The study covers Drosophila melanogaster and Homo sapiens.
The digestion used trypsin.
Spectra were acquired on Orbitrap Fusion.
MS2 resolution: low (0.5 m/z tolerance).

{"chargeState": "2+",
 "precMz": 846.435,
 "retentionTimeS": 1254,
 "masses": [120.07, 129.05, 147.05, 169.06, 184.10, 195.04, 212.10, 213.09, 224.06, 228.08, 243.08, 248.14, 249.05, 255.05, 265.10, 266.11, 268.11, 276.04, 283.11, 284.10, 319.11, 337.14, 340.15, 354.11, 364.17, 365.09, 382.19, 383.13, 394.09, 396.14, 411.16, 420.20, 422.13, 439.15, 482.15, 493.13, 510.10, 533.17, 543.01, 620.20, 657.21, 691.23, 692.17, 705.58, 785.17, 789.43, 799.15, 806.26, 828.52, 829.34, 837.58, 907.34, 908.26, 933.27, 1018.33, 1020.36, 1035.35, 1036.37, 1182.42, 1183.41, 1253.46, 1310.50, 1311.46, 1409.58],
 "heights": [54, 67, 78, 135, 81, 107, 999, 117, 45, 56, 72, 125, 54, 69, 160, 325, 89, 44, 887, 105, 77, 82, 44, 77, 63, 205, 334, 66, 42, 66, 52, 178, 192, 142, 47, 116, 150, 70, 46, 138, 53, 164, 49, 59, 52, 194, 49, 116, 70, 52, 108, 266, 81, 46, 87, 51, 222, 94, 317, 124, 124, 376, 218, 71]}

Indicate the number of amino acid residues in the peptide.
17 residues long.

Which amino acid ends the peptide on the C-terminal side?
K = lysine.

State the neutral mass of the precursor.
With 1.00728 as the proton mass, (m/z − 1.00728) × 2 = 1690.855 Da.

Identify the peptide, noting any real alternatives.
NPAVGAFQTDASLTATK, 0.99

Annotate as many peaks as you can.
y1 +K = 147.05 | y2 +T = 248.14 | y3 +A = 319.11 | y4 +T = 420.20 | y5 +L = 533.17 | y6 +S = 620.20 | y7 +A = 691.23 | y8 +D = 806.26 | y9 +T = 907.34 | y10 +Q = 1035.35 | y11 +F = 1182.42 | y12 +A = 1253.46 | y13 +G = 1310.50 | y14 +V = 1409.58 | y16++ +PA = 789.43 | b2 +NP = 212.10 | b3 +A = 283.11 | b4 +V = 382.19 | b5 +G = 439.15 | b6 +A = 510.10 | b7 +F = 657.21 | b8 +Q = 785.17 | y1-H2O = 129.05 | y10-NH3 = 1018.33 | b2-NH3 = 195.04 | b3-H2O = 265.10 | b3-NH3 = 266.11 | b4-H2O = 364.17 | b4-NH3 = 365.09 | b5-NH3 = 422.13 | b6-NH3 = 493.13 | a2 = 184.10 | a3 = 255.05 | a4 = 354.11 | a5 = 411.16 | a6 = 482.15 | parent-H2O++ = 837.58 | F immonium = 120.07 | b4 isotope = 383.13 | y7 isotope = 692.17 | y9 isotope = 908.26 | y10 isotope = 1036.37 | y11 isotope = 1183.41 | y13 isotope = 1311.46

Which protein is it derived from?
LD06557p (mip40, Q7K159, Drosophila melanogaster), residues 152 to 168.

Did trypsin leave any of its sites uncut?
Zero missed sites.

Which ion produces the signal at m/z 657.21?
m/z 657.21 is identified as b7, representing the first 7 residues (NPAVGAF), charge 1+.

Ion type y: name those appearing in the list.
y1, y2, y3, y4, y5, y6, y7, y8, y9, y10, y11, y12, y13, y14 and y16.